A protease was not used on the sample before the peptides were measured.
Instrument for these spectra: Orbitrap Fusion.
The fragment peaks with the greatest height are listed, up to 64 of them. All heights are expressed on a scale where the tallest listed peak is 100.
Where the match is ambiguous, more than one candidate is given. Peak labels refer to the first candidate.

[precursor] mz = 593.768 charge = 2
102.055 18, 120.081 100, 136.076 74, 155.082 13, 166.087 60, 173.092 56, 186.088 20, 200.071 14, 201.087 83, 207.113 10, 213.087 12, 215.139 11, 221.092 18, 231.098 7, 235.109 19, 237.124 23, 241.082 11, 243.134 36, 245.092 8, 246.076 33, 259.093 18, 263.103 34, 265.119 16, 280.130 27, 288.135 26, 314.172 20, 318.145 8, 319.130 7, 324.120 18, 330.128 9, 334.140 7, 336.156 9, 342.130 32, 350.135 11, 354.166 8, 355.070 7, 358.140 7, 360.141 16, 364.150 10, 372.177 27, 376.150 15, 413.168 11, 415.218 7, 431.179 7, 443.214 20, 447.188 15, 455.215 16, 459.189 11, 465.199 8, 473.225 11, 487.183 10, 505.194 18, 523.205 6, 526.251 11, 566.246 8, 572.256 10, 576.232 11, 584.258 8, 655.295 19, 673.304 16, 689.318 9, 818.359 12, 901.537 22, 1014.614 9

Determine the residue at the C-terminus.
Phenylalanine, symbol F.

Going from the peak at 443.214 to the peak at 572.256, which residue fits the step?
gap=129.042; residue=glutamate (E); residue mass=129.043

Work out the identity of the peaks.
166.087 [y(1)], 280.130 [y(2)], 201.087 [b(2)], 314.172 [b(3)], 443.214 [b(4)], 572.256 [b(5)], 673.304 [b(6)], 263.103 [y(2)-17], 334.140 [y(3)-17], 655.295 [b(6)-18], 818.359 [b(7)-18], 173.092 [a(2)], 415.218 [a(4)], 186.088 [int AN], 207.113 [int YA-28], 213.087 [int ET-18], 215.139 [int EI-28], 231.098 [int ET], 235.109 [int YA], 237.124 [int TY-28], 241.082 [int EE-18], 243.134 [int EI], 259.093 [int EE], 265.119 [int TY], 318.145 [int TYA-18], 336.156 [int TYA], 342.130 [int EET-18], 354.166 [int EIE-18], 360.141 [int EET], 372.177 [int EIE], 465.199 [int ETYA], 473.225 [int IEET], 523.205 [int EETY], 102.055 [Imm-E], 120.081 [Imm-F], 136.076 [Imm-Y]

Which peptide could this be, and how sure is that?
AEIEETYANF
Match probability: 0.99